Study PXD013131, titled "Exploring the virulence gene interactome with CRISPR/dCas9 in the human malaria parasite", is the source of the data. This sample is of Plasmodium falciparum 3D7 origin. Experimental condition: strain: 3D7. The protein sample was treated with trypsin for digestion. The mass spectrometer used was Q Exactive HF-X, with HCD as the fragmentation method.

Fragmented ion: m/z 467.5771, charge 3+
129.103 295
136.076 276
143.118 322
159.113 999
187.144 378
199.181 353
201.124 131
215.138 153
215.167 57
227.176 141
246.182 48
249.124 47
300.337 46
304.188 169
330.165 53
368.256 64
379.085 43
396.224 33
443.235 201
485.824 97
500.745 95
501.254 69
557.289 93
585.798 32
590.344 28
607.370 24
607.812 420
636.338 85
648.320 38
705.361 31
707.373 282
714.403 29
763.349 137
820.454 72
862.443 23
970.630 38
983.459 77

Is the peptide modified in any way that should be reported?
Modifications to report: none.

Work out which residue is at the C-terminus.
Arginine (R)

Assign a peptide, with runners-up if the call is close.
1. SVTIDYDLYRR	confident, 99%

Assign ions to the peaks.
| m/z | ion |
|---|---|
| 607.370 | y4 |
| 304.188 | y4++ |
| 443.235 | y6++ +YD |
| 500.745 | y7++ +D |
| 557.289 | y8++ +I |
| 607.812 | y9++ +T |
| 590.344 | y4-NH3 |
| 983.459 | y7-NH3 |
| 159.113 | a2 |
| 187.144 | int TI-CO |
| 201.124 | int VT |
| 215.138 | int TI |
| 330.165 | int TID |
| 136.076 | immonium Y |

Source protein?
Uncharacterized protein (PF3D7_1445700, Q8IL16), residues 213 to 223.

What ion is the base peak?
Peak m/z 159.113 -> a2: the first 2 residues (SV), charge 1+, minus CO.